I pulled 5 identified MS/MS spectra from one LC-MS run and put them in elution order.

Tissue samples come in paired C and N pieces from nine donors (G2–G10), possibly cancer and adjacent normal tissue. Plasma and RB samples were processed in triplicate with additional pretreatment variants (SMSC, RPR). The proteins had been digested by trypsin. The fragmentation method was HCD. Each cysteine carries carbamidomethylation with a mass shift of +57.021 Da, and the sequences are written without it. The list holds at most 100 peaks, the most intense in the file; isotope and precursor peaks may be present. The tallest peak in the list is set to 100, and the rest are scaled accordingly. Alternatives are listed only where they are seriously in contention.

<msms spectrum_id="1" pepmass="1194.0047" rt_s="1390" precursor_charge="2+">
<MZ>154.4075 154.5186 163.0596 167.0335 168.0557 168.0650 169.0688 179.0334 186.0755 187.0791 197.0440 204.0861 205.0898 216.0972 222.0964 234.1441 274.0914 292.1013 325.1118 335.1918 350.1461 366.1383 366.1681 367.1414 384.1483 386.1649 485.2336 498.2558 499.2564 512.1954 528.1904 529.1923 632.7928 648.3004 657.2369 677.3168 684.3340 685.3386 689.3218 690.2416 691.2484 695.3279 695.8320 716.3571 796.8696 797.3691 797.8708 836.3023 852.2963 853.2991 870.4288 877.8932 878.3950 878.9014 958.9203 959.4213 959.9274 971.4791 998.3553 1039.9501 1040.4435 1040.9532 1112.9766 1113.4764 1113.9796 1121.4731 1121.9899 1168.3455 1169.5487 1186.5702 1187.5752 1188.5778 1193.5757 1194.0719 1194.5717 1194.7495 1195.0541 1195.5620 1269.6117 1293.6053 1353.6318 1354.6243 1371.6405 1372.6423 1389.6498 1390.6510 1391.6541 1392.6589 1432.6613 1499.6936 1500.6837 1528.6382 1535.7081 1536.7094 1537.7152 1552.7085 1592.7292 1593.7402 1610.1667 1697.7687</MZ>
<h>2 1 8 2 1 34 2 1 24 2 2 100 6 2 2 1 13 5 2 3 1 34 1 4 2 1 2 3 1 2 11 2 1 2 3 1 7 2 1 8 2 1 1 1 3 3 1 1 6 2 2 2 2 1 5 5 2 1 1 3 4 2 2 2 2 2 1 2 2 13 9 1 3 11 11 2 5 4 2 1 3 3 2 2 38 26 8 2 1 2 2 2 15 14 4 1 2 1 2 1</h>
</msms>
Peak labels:
234.1441 → y2 +SK
335.1918 → y3 +T
498.2558 → y4 +Y
684.3340 → y5 +W
870.4288 → y7 +SV
971.4791 → y8 +T
216.0972 → b2 +NT
689.3218 → b6
386.1649 → b4-H2O
485.2336 → b5-H2O
168.0650 → HexNAc-2H2O oxonium
186.0755 → HexNAc-H2O oxonium
204.0861 → HexNAc oxonium
366.1383 → HexHexNAc oxonium
512.1954 → HexHexNAcFuc oxonium
528.1904 → Hex2HexNAc oxonium
695.3279 → Y1++
796.8696 → Y2++
877.8932 → Y3++
958.9203 → Y4++
1039.9501 → Y5++
1186.5702 → Y0
1389.6498 → Y1
1535.7081 → Y1+Fuc
1592.7292 → Y2
350.1461 → internal WY
169.0688 → HexNAc-2H2O oxonium iso1
187.0791 → HexNAc-H2O oxonium iso1
205.0898 → HexNAc oxonium iso1
367.1414 → HexHexNAc oxonium iso1
499.2564 → y4 iso1
529.1923 → Hex2HexNAc oxonium iso1
685.3386 → y5 iso1
695.8320 → Y1++ iso1
797.3691 → Y2++ iso1
797.8708 → Y2++ iso2
878.3950 → Y3++ iso1
878.9014 → Y3++ iso2
959.4213 → Y4++ iso1
959.9274 → Y4++ iso2
1040.4435 → Y5++ iso1
1040.9532 → Y5++ iso2
1187.5752 → Y0 iso1
1188.5778 → Y0 iso2
1390.6510 → Y1 iso1
1391.6541 → Y1 iso2
1392.6589 → Y1 iso3
1536.7094 → Y1+Fuc iso1
1537.7152 → Y1+Fuc iso2
1593.7402 → Y2 iso1
Suggested sequence: NTTSVWYTSK, glycosylated (about 1200 Da of glycan, composition uncertain)
Probability correct: 0.90
Neutral mass: 2385.995 Da

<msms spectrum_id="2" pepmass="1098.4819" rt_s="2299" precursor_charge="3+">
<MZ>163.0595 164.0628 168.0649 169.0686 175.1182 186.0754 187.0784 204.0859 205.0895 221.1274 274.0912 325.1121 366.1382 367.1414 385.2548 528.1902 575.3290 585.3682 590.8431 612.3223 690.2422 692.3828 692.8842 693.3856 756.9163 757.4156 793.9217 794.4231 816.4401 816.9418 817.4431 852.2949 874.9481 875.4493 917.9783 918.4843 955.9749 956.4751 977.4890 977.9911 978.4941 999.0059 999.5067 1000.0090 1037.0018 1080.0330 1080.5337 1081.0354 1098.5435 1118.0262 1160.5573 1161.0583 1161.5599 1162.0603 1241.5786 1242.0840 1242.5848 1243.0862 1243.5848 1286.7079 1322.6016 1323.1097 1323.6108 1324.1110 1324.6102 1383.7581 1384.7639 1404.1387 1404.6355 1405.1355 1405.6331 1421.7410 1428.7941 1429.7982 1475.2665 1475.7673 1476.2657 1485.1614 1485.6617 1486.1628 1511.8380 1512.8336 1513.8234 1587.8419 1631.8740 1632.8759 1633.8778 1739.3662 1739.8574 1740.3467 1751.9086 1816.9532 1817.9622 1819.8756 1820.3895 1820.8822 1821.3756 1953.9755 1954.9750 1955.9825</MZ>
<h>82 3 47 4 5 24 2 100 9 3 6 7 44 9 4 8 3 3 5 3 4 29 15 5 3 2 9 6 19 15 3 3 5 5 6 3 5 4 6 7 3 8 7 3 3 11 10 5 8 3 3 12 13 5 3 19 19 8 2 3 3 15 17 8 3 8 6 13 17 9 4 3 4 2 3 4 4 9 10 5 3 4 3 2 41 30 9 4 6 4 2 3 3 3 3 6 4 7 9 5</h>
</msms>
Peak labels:
175.1182 → y1 +R
385.2548 → y3 +PL
585.3682 → y5 +SL
168.0649 → HexNAc-2H2O oxonium
186.0754 → HexNAc-H2O oxonium
204.0859 → HexNAc oxonium
366.1382 → HexHexNAc oxonium
528.1902 → Hex2HexNAc oxonium
977.4890 → Y1++
1953.9755 → Y1
169.0686 → HexNAc-2H2O oxonium iso1
187.0784 → HexNAc-H2O oxonium iso1
205.0895 → HexNAc oxonium iso1
367.1414 → HexHexNAc oxonium iso1
977.9911 → Y1++ iso1
978.4941 → Y1++ iso2
1954.9750 → Y1 iso1
1955.9825 → Y1 iso2
Suggested sequence: DYYPINESLASLPLR plus an N-glycan near 1541 Da; its composition is open, taking the precursor as the M+2 isotope peak
Probability correct: 0.90
Neutral mass: 3292.424 Da

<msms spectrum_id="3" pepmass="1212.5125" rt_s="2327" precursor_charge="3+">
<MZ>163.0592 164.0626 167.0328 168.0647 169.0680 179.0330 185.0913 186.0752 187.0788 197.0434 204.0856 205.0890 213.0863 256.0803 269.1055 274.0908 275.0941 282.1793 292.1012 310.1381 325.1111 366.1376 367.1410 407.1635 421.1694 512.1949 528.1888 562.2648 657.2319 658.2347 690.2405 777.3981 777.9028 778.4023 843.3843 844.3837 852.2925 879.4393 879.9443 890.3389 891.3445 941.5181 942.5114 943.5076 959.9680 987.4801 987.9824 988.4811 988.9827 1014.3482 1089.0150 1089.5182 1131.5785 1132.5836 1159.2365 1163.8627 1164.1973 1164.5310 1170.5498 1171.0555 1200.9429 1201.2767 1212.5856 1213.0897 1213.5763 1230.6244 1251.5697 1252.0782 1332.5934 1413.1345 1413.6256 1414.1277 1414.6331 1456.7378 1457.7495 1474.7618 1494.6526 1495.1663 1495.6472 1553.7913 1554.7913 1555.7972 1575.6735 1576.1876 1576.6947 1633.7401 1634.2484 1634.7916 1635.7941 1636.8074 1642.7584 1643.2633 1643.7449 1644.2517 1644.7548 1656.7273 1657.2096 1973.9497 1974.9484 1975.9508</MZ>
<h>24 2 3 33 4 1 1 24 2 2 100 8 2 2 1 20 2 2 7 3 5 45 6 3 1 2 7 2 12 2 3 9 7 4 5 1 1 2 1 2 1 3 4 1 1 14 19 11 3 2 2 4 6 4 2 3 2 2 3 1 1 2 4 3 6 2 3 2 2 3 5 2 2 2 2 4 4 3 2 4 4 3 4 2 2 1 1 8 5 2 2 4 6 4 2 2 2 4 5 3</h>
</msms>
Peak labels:
421.1694 → b4
843.3843 → b8
168.0647 → HexNAc-2H2O oxonium
186.0752 → HexNAc-H2O oxonium
204.0856 → HexNAc oxonium
366.1376 → HexHexNAc oxonium
528.1888 → Hex2HexNAc oxonium
987.4801 → Y1++
1089.0150 → Y2++
1973.9497 → Y1
185.0913 → internal DP-CO
213.0863 → internal DP
310.1381 → internal DPP
169.0680 → HexNAc-2H2O oxonium iso1
187.0788 → HexNAc-H2O oxonium iso1
205.0890 → HexNAc oxonium iso1
367.1410 → HexHexNAc oxonium iso1
844.3837 → b8 iso1
987.9824 → Y1++ iso1
988.4811 → Y1++ iso2
988.9827 → Y1++ iso3
1089.5182 → Y2++ iso1
1974.9484 → Y1 iso1
1975.9508 → Y1 iso2
Suggested sequence: SAFDPPDIPVCLLGNR with an N-glycan of about 1865 Da, composition not settled
Probability correct: 0.90
Neutral mass: 3634.516 Da

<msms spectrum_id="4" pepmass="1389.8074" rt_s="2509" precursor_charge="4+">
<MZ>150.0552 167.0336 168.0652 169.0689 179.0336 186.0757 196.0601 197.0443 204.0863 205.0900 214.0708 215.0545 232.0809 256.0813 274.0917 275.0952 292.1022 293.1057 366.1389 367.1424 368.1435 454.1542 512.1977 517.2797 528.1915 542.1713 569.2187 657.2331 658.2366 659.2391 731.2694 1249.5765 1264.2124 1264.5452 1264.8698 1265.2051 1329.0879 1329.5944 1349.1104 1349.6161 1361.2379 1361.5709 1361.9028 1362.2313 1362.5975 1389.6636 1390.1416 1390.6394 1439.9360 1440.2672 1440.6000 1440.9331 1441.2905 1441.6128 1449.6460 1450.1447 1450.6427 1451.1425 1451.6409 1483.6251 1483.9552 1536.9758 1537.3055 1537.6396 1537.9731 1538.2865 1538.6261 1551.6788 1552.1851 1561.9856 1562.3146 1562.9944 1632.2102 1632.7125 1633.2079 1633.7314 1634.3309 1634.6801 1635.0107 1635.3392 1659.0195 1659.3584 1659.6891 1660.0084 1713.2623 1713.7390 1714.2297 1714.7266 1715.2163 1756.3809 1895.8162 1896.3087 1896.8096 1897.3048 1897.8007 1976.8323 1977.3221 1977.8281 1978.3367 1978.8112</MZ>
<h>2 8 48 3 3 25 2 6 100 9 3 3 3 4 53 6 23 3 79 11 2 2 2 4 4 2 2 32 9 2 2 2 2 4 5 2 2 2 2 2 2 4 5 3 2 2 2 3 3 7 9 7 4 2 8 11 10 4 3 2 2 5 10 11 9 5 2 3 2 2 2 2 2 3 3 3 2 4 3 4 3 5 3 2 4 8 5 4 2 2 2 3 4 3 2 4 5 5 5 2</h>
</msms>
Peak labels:
517.2797 → y4
1249.5765 → y9
168.0652 → HexNAc-2H2O oxonium
186.0757 → HexNAc-H2O oxonium
204.0863 → HexNAc oxonium
274.0917 → NeuAc-H2O oxonium
292.1022 → NeuAc oxonium
366.1389 → HexHexNAc oxonium
528.1915 → Hex2HexNAc oxonium
657.2331 → HexHexNAcNeuAc oxonium
1449.6460 → Y1++
1632.2102 → Y3++
1713.2623 → Y4++
169.0689 → HexNAc-2H2O oxonium iso1
205.0900 → HexNAc oxonium iso1
275.0952 → NeuAc-H2O oxonium iso1
293.1057 → NeuAc oxonium iso1
367.1424 → HexHexNAc oxonium iso1
368.1435 → HexHexNAc oxonium iso2
658.2366 → HexHexNAcNeuAc oxonium iso1
659.2391 → HexHexNAcNeuAc oxonium iso2
1450.1447 → Y1++ iso1
1450.6427 → Y1++ iso2
1451.1425 → Y1++ iso3
1632.7125 → Y3++ iso1
1633.2079 → Y3++ iso2
Suggested sequence: ELPGVCNETMMALWEECKPCLK, glycosylated (about 2861 Da of glycan, composition uncertain)
Probability correct: 0.90
Neutral mass: 5555.200 Da

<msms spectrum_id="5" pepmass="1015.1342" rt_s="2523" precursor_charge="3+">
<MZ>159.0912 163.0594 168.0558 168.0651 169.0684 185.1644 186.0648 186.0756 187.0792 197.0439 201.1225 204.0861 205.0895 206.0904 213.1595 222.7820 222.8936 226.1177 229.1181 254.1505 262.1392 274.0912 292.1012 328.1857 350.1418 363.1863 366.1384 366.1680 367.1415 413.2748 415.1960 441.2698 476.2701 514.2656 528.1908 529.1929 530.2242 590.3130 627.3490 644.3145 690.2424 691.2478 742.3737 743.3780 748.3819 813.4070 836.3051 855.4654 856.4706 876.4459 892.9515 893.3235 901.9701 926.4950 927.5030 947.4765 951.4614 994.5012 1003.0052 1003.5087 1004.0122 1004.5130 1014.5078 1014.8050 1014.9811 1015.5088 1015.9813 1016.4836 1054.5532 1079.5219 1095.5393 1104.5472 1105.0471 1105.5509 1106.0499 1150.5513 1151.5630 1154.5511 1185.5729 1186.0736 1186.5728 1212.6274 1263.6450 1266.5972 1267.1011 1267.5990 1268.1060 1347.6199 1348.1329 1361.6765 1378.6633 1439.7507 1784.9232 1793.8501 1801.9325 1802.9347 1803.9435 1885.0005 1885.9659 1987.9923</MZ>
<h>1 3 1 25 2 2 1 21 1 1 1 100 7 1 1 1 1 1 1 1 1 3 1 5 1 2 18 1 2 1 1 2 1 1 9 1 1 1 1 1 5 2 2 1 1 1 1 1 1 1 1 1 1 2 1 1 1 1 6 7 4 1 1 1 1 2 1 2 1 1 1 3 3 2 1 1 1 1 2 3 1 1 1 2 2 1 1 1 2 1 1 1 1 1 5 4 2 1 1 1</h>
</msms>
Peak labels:
262.1392 → y2 +DK
363.1863 → y3 +T
476.2701 → y4 +L
213.1595 → b2 +VI
328.1857 → b3 +D
441.2698 → b4 +L
627.3490 → b5 +W
742.3737 → b6 +D
926.4950 → b8 +LA
1439.7507 → b13
185.1644 → a2
413.2748 → a4
168.0651 → HexNAc-2H2O oxonium
186.0756 → HexNAc-H2O oxonium
204.0861 → HexNAc oxonium
366.1384 → HexHexNAc oxonium
528.1908 → Hex2HexNAc oxonium
1003.0052 → Y1++
1104.5472 → Y2++
1185.5729 → Y3++
1266.5972 → Y4++
1347.6199 → Y5++
1801.9325 → Y0
201.1225 → internal ID-CO
229.1181 → internal ID
415.1960 → internal DLW
530.2242 → internal DLWD
169.0684 → HexNAc-2H2O oxonium iso1
187.0792 → HexNAc-H2O oxonium iso1
205.0895 → HexNAc oxonium iso1
206.0904 → HexNAc oxonium iso2
367.1415 → HexHexNAc oxonium iso1
529.1929 → Hex2HexNAc oxonium iso1
743.3780 → b6 iso1
927.5030 → b8 iso1
1003.5087 → Y1++ iso1
1004.0122 → Y1++ iso2
1004.5130 → Y1++ iso3
1105.0471 → Y2++ iso1
1105.5509 → Y2++ iso2
1106.0499 → Y2++ iso3
1186.0736 → Y3++ iso1
1186.5728 → Y3++ iso2
1267.1011 → Y4++ iso1
1267.5990 → Y4++ iso2
1268.1060 → Y4++ iso3
1348.1329 → Y5++ iso1
1802.9347 → Y0 iso1
1803.9435 → Y0 iso2
Suggested sequence: VIDLWDLAQSANLTDK with an N-glycan of about 1241 Da, composition not settled
Probability correct: 0.90
Neutral mass: 3042.381 Da